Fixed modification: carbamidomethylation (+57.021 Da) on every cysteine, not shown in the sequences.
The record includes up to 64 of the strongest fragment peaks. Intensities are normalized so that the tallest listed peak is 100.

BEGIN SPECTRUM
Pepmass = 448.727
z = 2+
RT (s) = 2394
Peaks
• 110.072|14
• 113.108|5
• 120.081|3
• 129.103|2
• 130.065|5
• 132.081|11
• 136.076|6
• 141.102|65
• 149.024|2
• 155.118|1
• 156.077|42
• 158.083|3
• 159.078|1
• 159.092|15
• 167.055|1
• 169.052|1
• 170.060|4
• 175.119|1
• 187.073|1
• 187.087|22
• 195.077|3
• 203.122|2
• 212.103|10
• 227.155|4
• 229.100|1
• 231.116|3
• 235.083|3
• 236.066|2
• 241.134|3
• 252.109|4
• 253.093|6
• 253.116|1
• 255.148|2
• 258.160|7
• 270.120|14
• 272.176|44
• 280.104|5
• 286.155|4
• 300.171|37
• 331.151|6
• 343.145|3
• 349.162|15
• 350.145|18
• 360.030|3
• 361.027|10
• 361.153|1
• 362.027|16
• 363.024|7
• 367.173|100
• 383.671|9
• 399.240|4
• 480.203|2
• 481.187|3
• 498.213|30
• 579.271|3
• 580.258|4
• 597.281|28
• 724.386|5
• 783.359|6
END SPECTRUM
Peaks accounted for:
ion	m/z
Imm-H	110.072
y1+	156.077
Imm-W	159.092
int(VM-CO)	203.122
int(PN)	212.103
int(MP)	229.100
int(VM)	231.116
y2-H2O+	252.109
y2-NH3+	253.093
int(WV-CO)	258.160
y2+	270.120
a2+	272.176
int(WV)	286.155
b2+	300.171
int(MPN)	343.145
y3-H2O+	349.162
y3-NH3+	350.145
y3+	367.173
y6-NH3++	383.671
b3+	399.240
y4-H2O+	480.203
y4-NH3+	481.187
y4+	498.213
y5-NH3+	580.258
y5+	597.281
y6+	783.359
Top candidate: LWVMPNH
Confidence: 0.99
Other contenders: none in contention
PTMs: none
Calculated mass: 895.4374 Da
Intensity explained: 67%
Precursor neutral mass: 895.439 Da
Residues the ladder does not order: none

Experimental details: Source organism: Homo sapiens. Ions fragmented via HCD.